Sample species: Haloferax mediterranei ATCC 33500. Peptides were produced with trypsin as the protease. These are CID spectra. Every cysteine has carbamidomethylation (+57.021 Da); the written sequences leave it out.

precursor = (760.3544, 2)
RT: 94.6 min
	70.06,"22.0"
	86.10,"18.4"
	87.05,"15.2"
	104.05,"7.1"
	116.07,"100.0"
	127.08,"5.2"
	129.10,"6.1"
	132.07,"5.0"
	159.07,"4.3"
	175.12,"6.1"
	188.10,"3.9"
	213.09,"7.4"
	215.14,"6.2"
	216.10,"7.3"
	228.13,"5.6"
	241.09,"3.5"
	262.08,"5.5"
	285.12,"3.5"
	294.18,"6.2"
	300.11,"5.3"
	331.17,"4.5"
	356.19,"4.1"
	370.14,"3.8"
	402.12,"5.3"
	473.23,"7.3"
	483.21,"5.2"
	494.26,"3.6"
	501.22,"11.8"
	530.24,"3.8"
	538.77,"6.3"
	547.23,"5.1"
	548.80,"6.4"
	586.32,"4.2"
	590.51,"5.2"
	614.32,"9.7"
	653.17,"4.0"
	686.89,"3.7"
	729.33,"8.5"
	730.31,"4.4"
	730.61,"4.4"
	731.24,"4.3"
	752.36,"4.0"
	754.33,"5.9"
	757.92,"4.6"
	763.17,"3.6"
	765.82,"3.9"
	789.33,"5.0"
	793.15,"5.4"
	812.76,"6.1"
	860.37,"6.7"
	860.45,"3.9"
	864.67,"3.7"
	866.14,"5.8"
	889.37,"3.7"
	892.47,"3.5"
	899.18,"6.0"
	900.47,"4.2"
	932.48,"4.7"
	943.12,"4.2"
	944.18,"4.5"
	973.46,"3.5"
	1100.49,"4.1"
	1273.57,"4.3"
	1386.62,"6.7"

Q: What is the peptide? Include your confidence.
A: GGGSELLDMLTDTNP [very strong, 99%]

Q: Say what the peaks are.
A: {"116.07": "y1", "331.17": "y3", "547.23": "y5", "501.22": "b6", "614.32": "b7", "729.33": "b8", "860.37": "b9", "973.46": "b10", "213.09": "y2-NH3", "889.37": "y8-NH3", "241.09": "b4-H2O", "370.14": "b5-H2O", "483.21": "b6-H2O", "1386.62": "b14-H2O", "87.05": "a2", "473.23": "a6", "188.10": "int. TN-CO", "215.14": "int. LT", "216.10": "int. TN", "70.06": "immonium P", "86.10": "immonium L/I", "104.05": "immonium M"}

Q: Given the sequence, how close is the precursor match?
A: Referenced to the computed m/z of 760.3509, the error is +4.6 ppm.

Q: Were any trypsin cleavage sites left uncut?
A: There are none.

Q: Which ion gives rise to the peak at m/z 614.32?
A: m/z 614.32: b7, the first 7 residues (GGGSELL), charge 1+.

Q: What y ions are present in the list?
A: y1, y3 and y5.